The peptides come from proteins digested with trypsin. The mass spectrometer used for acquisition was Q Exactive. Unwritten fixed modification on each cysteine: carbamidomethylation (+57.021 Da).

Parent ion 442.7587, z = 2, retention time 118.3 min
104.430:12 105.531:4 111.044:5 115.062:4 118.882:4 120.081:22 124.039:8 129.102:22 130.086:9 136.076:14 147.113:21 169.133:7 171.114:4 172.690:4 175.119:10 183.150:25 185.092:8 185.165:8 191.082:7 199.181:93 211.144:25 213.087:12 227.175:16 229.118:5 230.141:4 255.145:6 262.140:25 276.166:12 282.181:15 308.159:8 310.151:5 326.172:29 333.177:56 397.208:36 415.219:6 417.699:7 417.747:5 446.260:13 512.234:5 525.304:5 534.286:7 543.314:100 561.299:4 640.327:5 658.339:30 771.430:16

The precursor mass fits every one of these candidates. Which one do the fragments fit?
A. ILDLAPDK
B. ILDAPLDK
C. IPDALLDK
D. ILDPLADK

Candidate D. b and y ions that find a matching peak: 6 for A, 6 for B, 6 for C and 8 for D.

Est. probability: 99%
Ion assignments: 129.102 = y1-H2O; 130.086 = y1-NH3; 147.113 = y1; 183.150 = internal PL-CO; 185.092 = internal DP-CO; 199.181 = a2; 211.144 = internal PL; 213.087 = internal DP; 227.175 = b2; 229.118 = internal LD; 262.140 = y2; 282.181 = internal PLA; 326.172 = internal LDP; 333.177 = y3; 397.208 = internal DPLA; 446.260 = y4; 525.304 = y5-H2O; 543.314 = y5; 640.327 = y6-H2O; 658.339 = y6; 771.430 = y7